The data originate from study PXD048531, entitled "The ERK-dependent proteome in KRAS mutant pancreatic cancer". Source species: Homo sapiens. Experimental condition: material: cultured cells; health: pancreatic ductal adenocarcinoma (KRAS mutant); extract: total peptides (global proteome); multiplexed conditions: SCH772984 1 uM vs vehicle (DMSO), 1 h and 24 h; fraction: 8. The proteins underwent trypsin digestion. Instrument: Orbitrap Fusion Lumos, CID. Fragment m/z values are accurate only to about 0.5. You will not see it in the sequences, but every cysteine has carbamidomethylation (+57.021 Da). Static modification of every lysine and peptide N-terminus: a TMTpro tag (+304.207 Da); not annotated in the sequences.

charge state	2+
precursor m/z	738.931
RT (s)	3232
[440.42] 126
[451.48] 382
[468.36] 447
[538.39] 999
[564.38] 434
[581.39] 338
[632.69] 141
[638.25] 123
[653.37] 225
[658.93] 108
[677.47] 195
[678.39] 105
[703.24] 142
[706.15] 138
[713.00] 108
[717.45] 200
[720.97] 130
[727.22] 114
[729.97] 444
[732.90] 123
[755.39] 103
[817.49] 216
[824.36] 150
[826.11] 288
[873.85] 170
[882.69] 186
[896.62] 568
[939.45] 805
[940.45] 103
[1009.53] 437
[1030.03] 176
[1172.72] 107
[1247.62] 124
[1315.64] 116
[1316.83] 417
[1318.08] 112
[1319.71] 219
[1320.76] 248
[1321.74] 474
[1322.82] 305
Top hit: YLGSVDSK [almost certain, 99%]
Calculated mass: 1475.8481 Da
Bond coverage: 6 of 7
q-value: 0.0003
Protein: Phosphofurin acidic cluster sorting protein 1 (PACS1, Q6VY07)
Protein positions: 672-679
Taxon: Homo sapiens
Neutral mass: 1475.847 Da
Order not fixed by the main ion series: S4-V5
Fragment ions: a1 (440.42), y1 (451.48), b1 (468.36), y2 (538.39), b2 (581.39), b3 (638.25), y3 (653.37), parent-H2O++ (729.97), b5 (824.36), y6 (896.62), b6 (939.45), b6 M+1 (940.45), y7 (1009.53)